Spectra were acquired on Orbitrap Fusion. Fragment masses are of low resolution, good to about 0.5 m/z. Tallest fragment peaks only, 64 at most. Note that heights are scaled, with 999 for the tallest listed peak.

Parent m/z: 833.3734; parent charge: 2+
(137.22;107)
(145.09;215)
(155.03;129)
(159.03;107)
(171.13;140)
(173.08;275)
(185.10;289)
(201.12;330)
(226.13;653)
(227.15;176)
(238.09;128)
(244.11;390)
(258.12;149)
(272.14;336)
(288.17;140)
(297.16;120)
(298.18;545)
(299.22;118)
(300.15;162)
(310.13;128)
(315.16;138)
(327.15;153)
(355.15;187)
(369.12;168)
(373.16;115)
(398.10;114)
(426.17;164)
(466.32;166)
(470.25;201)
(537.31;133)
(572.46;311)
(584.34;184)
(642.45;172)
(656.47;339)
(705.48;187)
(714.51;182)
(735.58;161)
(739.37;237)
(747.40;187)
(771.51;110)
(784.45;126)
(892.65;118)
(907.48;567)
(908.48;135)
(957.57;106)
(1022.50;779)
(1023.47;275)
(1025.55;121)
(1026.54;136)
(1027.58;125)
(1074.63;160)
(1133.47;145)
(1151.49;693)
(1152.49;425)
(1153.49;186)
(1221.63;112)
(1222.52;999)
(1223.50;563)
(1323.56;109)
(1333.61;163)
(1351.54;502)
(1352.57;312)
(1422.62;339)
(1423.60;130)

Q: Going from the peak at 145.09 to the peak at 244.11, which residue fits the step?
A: Subtraction gives 99.02, which matches the residue mass of valine (V) (99.07).

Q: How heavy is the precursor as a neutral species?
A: With 1.00728 as the proton mass, (m/z − 1.00728) × 2 = 1664.732 Da.

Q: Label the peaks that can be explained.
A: 185.10 is y1 | 298.18 is y2 | 369.12 is y3 | 470.25 is y4 | 584.34 is y5 | 747.40 is y6 | 907.48 is y7 | 1022.50 is y8 | 1151.49 is y9 | 1222.52 is y10 | 1351.54 is y11 | 1422.62 is y12 | 145.09 is b2 | 244.11 is b3 | 315.16 is b4 | 1133.47 is y9-H2O | 226.13 is b3-H2O | 297.16 is b4-H2O | 426.17 is b5-H2O | 908.48 is y7 isotope | 1023.47 is y8 isotope | 1152.49 is y9 isotope | 1223.50 is y10 isotope | 1352.57 is y11 isotope | 1423.60 is y12 isotope

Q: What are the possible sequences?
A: GSVAEAEDC[Carbamidomethyl]YNTALR[Label:13C(6)15N(4)] - confident

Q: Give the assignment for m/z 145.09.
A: The ion observed at m/z 145.09 is b2. It represents the first 2 residues (GS), charge 1+.

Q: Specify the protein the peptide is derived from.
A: UDP-N-acetylglucosamine--peptide N-acetylglucosaminyltransferase 110 kDa subunit (OGT, O15294), residues 307 to 321.

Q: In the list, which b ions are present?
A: b2, b3 and b4.